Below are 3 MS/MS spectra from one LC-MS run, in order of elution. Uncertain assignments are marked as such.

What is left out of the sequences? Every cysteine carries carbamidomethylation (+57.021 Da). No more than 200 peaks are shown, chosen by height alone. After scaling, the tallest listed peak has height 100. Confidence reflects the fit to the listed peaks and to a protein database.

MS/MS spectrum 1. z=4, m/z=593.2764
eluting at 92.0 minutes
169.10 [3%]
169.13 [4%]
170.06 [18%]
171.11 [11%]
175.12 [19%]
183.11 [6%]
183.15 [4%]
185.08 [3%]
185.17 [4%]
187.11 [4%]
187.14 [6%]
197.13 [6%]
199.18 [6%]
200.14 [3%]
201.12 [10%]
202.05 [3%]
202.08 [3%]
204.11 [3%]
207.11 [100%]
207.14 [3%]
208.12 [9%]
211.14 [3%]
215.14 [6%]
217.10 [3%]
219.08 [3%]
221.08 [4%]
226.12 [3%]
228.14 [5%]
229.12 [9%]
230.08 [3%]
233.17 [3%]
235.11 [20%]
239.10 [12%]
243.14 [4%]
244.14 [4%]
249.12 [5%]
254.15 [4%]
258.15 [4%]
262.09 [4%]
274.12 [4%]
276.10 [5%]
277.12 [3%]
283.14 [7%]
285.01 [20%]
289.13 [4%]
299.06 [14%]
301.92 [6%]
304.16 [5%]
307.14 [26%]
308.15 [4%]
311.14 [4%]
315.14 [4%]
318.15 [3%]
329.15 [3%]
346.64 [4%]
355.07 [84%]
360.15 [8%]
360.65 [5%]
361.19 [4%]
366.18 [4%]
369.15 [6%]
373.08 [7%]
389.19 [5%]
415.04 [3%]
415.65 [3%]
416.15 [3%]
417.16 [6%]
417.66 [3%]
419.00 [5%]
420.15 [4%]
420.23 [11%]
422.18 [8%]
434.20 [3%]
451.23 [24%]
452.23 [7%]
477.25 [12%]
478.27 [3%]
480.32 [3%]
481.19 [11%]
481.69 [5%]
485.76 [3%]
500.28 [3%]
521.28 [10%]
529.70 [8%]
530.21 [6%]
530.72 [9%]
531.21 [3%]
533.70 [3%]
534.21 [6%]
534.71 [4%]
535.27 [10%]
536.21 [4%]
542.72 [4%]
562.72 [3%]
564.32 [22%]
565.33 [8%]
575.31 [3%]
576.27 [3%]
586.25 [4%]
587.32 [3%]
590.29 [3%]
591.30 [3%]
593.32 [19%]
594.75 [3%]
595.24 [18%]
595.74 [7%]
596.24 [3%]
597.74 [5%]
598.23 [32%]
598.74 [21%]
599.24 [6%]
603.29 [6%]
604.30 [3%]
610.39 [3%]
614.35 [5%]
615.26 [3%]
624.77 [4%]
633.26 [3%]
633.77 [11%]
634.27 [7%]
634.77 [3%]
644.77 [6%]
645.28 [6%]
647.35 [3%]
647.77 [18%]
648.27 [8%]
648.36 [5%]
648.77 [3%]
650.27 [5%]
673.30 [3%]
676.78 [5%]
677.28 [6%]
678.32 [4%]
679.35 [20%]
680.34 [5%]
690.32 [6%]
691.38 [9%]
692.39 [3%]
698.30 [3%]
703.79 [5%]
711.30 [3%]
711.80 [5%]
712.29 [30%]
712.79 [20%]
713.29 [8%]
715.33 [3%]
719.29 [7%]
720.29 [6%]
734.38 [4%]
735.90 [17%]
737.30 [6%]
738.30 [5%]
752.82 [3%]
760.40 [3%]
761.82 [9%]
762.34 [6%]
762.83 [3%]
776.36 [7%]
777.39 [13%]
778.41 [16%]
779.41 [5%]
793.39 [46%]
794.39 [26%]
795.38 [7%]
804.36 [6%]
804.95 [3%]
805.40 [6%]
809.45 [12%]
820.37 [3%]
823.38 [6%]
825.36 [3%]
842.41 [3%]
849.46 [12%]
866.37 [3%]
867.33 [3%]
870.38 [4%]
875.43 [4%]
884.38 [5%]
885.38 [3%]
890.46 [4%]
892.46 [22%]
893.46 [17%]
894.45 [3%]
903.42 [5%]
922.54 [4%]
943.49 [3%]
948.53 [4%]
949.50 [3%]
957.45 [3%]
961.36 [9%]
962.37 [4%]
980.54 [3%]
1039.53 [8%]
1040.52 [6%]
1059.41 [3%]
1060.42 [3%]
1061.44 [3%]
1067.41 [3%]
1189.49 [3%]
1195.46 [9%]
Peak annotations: 207.11 = a2; 208.12 = a2 13C; 217.10 = b2-H2O; 235.11 = b2; 289.13 = y2-H2O; 307.14 = y2; 308.15 = y2 13C; 420.23 = y3; 521.28 = y4; 533.70 = b8++; 597.74 = b9++; 691.38 = y6; 692.39 = y6 13C; 711.80 = b11++; 752.82 = b12-NH3++; 760.40 = y7-H2O; 778.41 = y7; 849.46 = y8; 948.53 = y9
Likeliest peptide: AYWQVHLDQVEVASGLTLCK + an iron(III) ion in place of three protons (+52.911 Da) (site open) - 40%
Neutral mass: 2369.076 Da

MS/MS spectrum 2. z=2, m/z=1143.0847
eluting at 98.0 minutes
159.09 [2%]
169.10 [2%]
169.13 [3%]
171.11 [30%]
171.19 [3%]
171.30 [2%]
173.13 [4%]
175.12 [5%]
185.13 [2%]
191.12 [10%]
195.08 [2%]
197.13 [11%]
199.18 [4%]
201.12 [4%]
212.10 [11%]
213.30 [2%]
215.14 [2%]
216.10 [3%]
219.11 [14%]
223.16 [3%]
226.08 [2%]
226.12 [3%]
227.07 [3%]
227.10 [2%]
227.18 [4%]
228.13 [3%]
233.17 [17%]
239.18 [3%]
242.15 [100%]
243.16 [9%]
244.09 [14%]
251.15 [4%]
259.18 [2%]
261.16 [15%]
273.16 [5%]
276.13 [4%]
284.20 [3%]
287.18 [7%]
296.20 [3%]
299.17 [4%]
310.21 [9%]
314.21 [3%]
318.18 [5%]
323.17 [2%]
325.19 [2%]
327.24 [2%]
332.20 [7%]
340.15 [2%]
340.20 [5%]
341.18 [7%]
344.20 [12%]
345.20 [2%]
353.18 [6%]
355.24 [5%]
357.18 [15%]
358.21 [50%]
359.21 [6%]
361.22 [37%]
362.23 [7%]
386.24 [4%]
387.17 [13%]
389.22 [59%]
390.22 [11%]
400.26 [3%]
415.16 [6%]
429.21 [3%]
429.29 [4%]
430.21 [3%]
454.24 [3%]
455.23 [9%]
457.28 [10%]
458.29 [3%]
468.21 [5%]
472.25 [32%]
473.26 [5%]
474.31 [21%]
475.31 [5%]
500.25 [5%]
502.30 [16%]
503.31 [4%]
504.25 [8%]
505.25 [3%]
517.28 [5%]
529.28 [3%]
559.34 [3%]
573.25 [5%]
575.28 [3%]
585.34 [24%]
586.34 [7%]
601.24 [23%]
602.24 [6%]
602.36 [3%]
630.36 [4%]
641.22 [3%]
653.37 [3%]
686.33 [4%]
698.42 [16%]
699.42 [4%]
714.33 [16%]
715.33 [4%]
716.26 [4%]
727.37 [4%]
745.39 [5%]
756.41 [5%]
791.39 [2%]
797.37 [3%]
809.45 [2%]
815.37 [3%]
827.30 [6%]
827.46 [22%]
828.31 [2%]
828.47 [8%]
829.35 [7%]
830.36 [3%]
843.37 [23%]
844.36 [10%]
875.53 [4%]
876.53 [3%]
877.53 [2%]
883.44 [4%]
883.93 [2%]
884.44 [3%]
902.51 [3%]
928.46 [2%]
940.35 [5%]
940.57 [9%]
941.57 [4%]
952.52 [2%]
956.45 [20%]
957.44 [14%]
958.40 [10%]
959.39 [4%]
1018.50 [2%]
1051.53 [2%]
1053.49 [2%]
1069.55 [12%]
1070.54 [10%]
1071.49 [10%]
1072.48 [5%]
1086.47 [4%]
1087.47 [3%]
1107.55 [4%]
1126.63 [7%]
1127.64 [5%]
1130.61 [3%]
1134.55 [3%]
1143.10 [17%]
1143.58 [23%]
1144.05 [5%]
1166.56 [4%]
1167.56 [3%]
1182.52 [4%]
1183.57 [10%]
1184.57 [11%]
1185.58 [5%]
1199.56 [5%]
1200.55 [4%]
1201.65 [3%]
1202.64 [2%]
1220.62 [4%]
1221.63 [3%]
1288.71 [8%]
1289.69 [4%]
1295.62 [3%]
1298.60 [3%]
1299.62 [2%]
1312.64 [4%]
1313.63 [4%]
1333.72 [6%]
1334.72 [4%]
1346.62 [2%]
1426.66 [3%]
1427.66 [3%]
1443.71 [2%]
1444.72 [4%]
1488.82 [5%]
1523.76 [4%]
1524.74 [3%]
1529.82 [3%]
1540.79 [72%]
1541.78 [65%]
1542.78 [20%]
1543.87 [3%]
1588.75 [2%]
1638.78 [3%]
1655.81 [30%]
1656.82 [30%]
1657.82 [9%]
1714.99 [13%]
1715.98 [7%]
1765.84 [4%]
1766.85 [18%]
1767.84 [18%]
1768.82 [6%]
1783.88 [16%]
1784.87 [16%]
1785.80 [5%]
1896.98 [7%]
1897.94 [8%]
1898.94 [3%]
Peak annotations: 159.09 = imm W; 171.11 = b2; 185.13 = internal LA; 191.12 = internal AF-CO; 195.08 = internal PD(-h2o); 199.18 = internal IL-CO; 212.10 = internal NP; 216.10 = internal QD-CO; 219.11 = internal AF; 227.18 = internal IL; 228.13 = internal LN; 242.15 = b3; 243.16 = b3 13C; 244.09 = internal QD; 261.16 = y2; 325.19 = internal LNP; 332.20 = internal LAF; 340.20 = y3-H2O; 341.18 = y3-NH3; 357.18 = internal IQD; 358.21 = y3; 359.21 = y3 13C; 361.22 = a4; 362.23 = a4 13C; 389.22 = b4; 390.22 = b4 13C; 415.16 = internal PD(-h2o)GY; 429.21 = internal WIE; 454.24 = y4-H2O; 455.23 = y4-NH3; 472.25 = y4; 473.26 = y4 13C; 474.31 = a5; 475.31 = a5 13C; 502.30 = b5; 503.31 = b5 13C; 504.25 = internal FIQD; 505.25 = internal FIQD 13C; 585.34 = y5; 586.34 = y5 13C; 601.24 = internal PD(-h2o)GYW; 602.24 = internal PD(-h2o)GYW 13C; 602.36 = a6; 630.36 = b6; 698.42 = y6; 699.42 = y6 13C; 714.33 = internal PD(-h2o)GYWI; 715.33 = internal PD(-h2o)GYWI 13C; 727.37 = b7-H2O; 745.39 = b7; 809.45 = y7-H2O; 827.46 = y7; 828.47 = y7 13C; 883.44 = y15-H2O++; 883.93 = y15-H2O++ 13C; 884.44 = y15-H2O++ 13C2; 1126.63 = y9; 1127.64 = y9 13C; 1143.10 = prec++; 1289.69 = y10; 1523.76 = y13-NH3; 1540.79 = y13; 1541.78 = y13 13C; 1542.78 = y13 13C2; 1638.78 = y14-NH3; 1655.81 = y14; 1656.82 = y14 13C; 1657.82 = y14 13C2; 1766.85 = y15-NH3; 1783.88 = y15; 1896.98 = y16
Likeliest peptide: GLAFIQDPD(-h2o)GYWIEILNPNK - 85%
PTMs: dehydration on D9; Molecular formula: C108H157N25O30; Explained intensity: 60%; From protein: Lactoylglutathione lyase (GLO1, Q04760); Species: Homo sapiens; Neutral mass: 2284.155 Da

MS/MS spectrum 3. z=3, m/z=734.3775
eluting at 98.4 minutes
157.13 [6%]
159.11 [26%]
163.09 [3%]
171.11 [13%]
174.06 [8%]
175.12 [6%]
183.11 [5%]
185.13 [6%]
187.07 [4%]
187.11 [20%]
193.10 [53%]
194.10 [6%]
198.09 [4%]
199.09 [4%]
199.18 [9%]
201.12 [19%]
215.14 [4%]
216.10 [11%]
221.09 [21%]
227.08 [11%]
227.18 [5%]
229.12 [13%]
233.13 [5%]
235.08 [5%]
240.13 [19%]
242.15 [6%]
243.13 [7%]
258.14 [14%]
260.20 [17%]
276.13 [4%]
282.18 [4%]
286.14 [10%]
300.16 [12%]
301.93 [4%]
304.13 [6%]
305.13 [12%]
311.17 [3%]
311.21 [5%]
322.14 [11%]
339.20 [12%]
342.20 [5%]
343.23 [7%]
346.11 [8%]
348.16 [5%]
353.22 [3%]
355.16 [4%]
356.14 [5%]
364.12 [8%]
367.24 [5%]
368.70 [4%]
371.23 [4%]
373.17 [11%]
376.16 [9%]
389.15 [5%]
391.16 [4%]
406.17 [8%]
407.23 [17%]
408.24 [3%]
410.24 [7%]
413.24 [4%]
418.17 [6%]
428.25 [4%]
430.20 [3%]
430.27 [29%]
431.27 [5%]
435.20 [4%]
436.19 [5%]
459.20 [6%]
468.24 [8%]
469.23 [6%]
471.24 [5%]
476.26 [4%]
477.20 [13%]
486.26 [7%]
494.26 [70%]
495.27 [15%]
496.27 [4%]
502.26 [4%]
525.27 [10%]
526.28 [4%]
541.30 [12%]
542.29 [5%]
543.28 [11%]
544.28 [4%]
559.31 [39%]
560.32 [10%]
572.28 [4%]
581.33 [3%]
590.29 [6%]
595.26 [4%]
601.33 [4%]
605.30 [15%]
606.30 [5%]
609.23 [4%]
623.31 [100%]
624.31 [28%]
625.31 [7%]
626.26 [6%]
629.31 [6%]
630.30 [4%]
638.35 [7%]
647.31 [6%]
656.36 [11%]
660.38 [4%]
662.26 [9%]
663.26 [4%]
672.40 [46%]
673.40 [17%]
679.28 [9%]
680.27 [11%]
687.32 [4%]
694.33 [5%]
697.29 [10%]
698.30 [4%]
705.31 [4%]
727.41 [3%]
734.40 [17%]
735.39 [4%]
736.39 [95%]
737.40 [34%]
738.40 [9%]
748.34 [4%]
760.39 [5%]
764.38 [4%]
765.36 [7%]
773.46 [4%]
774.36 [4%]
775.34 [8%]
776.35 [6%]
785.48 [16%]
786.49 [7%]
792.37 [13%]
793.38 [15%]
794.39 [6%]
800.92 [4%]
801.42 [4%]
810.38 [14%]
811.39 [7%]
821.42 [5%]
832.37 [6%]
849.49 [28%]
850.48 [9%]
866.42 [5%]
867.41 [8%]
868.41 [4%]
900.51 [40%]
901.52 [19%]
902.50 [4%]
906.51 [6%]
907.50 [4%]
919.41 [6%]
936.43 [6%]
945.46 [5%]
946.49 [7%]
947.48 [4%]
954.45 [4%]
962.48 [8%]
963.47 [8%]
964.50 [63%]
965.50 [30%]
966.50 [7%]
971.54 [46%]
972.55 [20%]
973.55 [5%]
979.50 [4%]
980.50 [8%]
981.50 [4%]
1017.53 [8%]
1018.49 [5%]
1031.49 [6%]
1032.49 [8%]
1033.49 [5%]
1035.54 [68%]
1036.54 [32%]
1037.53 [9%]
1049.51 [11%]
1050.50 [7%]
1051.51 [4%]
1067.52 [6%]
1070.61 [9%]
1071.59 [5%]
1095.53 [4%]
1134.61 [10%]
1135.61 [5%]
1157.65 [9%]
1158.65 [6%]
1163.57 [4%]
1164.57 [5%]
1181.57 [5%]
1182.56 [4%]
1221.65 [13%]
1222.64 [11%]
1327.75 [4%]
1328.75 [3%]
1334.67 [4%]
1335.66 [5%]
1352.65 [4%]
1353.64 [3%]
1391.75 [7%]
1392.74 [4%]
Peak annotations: 157.13 = internal AI-CO; 159.11 = internal SV-CO; 171.11 = internal IG; 183.11 = internal LS-H2O; 185.13 = internal AI; 187.07 = internal AD; 187.11 = internal SV; 193.10 = a2; 194.10 = a2 13C; 198.09 = internal TN-H2O; 199.18 = internal LI-CO; 201.12 = internal LS; 215.14 = internal IE-CO; 216.10 = internal TN; 221.09 = b2; 227.18 = internal LI; 229.12 = internal DL; 235.08 = internal SM(ox); 240.13 = internal GLS-H2O; 242.15 = internal AIG; 243.13 = internal IE; 258.14 = internal GLS; 260.20 = y2; 286.14 = internal VAD; 300.16 = internal ADL; 304.13 = b3-H2O; 305.13 = internal NW(kyn); 322.14 = b3; 342.20 = internal DLI; 343.23 = y3-CH4SO; 346.11 = internal ESM(ox)-H2O; 348.16 = internal SM(ox)L; 364.12 = internal ESM(ox); 368.70 = y6++; 371.23 = internal IGLS; 373.17 = internal SVAD; 376.16 = internal NW(kyn)A; 406.17 = internal TNW(kyn); 407.23 = y3; 408.24 = y3 13C; 413.24 = internal ADLI; 418.17 = b4-H2O; 430.27 = y4-CH4SO; 431.27 = y4-CH4SO 13C; 436.19 = b4; 471.24 = internal DLIE; 476.26 = y4-H2O; 477.20 = internal IESM(ox); 494.26 = y4; 495.27 = y4 13C; 559.31 = y5-CH4SO; 560.32 = y5-CH4SO 13C; 605.30 = y5-H2O; 609.23 = b5-NH3; 623.31 = y5; 624.31 = y5 13C; 626.26 = b5; 672.40 = y6-CH4SO; 673.40 = y6-CH4SO 13C; 679.28 = b6-H2O; 680.27 = b6-NH3; 697.29 = b6; 698.30 = b6 13C; 736.39 = y6; 737.40 = y6 13C; 738.40 = y6 13C2; 785.48 = y7-CH4SO; 786.49 = y7-CH4SO 13C; 792.37 = b7-H2O; 810.38 = b7; 811.39 = b7 13C; 900.51 = y8-CH4SO; 946.49 = y8-H2O; 947.48 = y8-NH3; 962.48 = b9-H2O; 964.50 = y8; 965.50 = y8 13C; 966.50 = y8 13C2; 971.54 = y9-CH4SO; 972.55 = y9-CH4SO 13C; 973.55 = y9-CH4SO 13C2; 1017.53 = y9-H2O; 1035.54 = y9; 1036.54 = y9 13C; 1049.51 = b10-H2O; 1050.50 = b10-H2O 13C; 1051.51 = b10-H2O 13C2; 1067.52 = b10; 1070.61 = y10-CH4SO; 1134.61 = y10; 1135.61 = y10 13C; 1157.65 = y11-CH4SO; 1158.65 = y11-CH4SO 13C; 1221.65 = y11; 1327.75 = y13-CH4SO; 1328.75 = y13-CH4SO 13C; 1352.65 = b13; 1391.75 = y13; 1392.74 = y13 13C
Likeliest peptide: GYTNW(kyn)AIGLSVADLIESM(ox)LK - 90%
PTMs: oxidation to kynurenine on W5 and oxidation on M18; Molecular formula: C98H157N23O32S; Explained intensity: 71%; From protein: L-lactate dehydrogenase B chain (LDHB, P07195); Species: Homo sapiens; Neutral mass: 2200.111 Da

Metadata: The sample derives from Homo sapiens. Conditions of this sample: time: 7 h; method: label-free. Digested with trypsin. MS2 fragmentation method: HCD.